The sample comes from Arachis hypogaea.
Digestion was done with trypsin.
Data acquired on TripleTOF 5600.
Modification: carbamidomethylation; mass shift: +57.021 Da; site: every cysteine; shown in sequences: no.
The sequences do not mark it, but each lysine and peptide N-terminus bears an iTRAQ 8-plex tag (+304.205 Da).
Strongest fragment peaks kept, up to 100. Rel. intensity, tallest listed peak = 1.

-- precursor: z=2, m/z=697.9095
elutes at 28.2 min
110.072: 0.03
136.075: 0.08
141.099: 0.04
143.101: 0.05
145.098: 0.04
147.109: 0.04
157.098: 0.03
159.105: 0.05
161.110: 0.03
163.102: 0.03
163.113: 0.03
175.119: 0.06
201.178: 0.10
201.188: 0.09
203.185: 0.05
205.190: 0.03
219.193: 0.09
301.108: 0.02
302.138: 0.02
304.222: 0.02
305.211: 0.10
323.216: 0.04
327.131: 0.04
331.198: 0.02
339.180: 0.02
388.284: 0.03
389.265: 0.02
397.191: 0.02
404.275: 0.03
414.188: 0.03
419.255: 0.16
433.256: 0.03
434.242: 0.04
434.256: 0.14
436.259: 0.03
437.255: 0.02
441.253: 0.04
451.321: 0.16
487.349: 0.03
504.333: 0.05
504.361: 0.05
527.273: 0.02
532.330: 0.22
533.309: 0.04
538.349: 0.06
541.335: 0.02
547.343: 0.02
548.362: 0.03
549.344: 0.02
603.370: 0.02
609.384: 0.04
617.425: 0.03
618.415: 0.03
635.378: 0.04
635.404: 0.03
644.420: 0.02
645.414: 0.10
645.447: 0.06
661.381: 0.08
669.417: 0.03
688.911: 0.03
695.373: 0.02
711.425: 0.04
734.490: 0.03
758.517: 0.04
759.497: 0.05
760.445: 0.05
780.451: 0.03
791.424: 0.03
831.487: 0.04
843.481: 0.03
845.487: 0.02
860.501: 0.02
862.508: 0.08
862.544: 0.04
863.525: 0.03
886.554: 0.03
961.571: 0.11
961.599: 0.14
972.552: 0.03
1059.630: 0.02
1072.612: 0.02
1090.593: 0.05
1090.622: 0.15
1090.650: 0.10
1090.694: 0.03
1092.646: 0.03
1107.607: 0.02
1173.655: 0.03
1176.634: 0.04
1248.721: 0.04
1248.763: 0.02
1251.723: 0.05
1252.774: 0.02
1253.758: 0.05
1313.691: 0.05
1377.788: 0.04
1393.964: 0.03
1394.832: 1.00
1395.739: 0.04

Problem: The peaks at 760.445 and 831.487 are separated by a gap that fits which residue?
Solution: Subtraction gives 71.042, which matches the residue mass of alanine (A) (71.037).

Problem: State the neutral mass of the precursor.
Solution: 1393.804 Da, obtained as 2 × (m/z − 1.00728).

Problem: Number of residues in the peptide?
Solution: Length: 9 residues.

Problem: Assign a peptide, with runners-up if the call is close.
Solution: EVQVAYLLR
Confidence: 99%

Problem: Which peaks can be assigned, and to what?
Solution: 136.075 -> immonium Y, 175.119 -> y1, 305.211 -> cleaved tag, 434.256 -> b1, 635.378 -> y5, 661.381 -> b3, 688.911 -> precursor-H2O++, 760.445 -> b4, 831.487 -> b5, 845.487 -> y7-NH3, 862.508 -> y7, 961.571 -> y8, 1090.622 -> b7-NH3, 1394.832 -> precursor

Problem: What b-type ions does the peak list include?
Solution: b1, b3, b4 and b5.

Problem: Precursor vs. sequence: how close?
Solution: The deviation from the calculated m/z of 697.9191 is -13.7 ppm.